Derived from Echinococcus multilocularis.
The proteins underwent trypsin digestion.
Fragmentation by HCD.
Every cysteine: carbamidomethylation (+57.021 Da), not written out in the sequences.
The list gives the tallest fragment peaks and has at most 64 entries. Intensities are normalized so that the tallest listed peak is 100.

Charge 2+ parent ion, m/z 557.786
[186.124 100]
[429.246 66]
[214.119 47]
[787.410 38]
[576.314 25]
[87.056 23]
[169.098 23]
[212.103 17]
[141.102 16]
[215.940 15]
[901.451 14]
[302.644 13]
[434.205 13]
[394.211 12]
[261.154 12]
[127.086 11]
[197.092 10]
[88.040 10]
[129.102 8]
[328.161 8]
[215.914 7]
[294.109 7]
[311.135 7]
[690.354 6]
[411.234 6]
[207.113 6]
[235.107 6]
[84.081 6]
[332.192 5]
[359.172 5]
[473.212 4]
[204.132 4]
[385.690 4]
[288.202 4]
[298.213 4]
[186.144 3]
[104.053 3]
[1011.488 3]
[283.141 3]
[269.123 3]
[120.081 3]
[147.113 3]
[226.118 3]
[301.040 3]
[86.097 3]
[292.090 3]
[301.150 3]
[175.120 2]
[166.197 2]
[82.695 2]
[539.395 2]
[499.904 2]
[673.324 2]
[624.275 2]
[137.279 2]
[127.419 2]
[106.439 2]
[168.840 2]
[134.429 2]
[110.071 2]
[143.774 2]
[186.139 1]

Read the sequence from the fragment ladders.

Precursor (2+) at m/z 557.786: neutral mass 1113.557 Da.

y series, read from the C-terminus, beginning at water plus a proton (19.018):
y1 147.113: +128.095 = K
y2 204.132: +57.019 = G
y3 261.154: +57.022 = G
y4 332.192: +71.038 = A
y5 429.246: +97.054 = P
y6 576.314: +147.068 = F
y7 690.354: +114.040 = N
y8 787.410: +97.056 = P
y9 901.451: +114.041 = N
MH+ - last y ion: 213.11 = perhaps G + R, or N + V (order unknown)

The b series is read from the N-terminus and starts from a proton (1.007):
b2 214.119: +213.112 = perhaps G + R, or N + V (order unknown)
b3 328.161: +114.042 = N

Reading, N- to C-terminus: [213.112 Da]NPNFPAGGK (unresolved stretches are given as masses).

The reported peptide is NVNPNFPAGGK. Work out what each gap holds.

The gap of 213.112 is NV, calculated 213.111.
The peptide's calculated mass is 1113.557 Da.

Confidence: 99%
Fragment ions: 84.081 K-NH3 immonium, 87.056 a1, 120.081 F immonium, 129.102 y1-H2O, 141.102 int. PA-CO, 147.113 y1, 169.098 int. PA, 186.124 a2, 197.092 b2-NH3, 204.132 y2, 212.103 int. NP, 214.119 b2, 226.118 int. PAG, 261.154 y3, 283.141 int. PAGG, 311.135 b3-NH3, 328.161 b3, 332.192 y4, 359.172 int. PNF, 385.690 y8-NH3^2+, 394.211 y8^2+, 429.246 y5, 473.212 int. NPNF, 576.314 y6, 673.324 y7-NH3, 690.354 y7, 787.410 y8, 901.451 y9